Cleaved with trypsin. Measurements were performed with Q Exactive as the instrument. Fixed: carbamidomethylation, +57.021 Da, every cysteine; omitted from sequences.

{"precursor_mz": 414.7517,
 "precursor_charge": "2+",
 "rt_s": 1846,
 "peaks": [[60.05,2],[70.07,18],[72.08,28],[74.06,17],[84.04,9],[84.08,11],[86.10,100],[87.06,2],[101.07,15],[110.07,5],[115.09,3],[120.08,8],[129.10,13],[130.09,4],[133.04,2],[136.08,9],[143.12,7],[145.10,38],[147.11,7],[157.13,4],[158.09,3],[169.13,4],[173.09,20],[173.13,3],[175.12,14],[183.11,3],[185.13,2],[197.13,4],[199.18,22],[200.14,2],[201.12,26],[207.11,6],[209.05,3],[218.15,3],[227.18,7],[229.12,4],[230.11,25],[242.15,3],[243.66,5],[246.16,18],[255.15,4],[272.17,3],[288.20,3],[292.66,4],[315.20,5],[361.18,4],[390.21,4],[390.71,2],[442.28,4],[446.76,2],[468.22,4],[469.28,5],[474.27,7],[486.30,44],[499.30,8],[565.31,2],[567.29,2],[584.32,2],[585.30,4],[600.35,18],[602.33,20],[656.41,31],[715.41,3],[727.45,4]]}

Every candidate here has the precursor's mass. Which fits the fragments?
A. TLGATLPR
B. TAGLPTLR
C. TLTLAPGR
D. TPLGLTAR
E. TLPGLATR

B
The number of matched b and y ions is 5 for A, 8 for B, 2 for C, 3 for D and 2 for E.

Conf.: 90%
Annotated peaks: 86.10 (imm L/I); 486.30 (y4+); 145.10 (a2+); 656.41 (y6+); 230.11 (b3+); 173.09 (b2+); 70.07 (imm P); 74.06 (a1+); 175.12 (y1+); 469.28 (y4-NH3+); 243.66 (y4++); 727.45 (y7+); 158.09 (y1-NH3+); 242.15 (int(AGL)); 288.20 (y2+)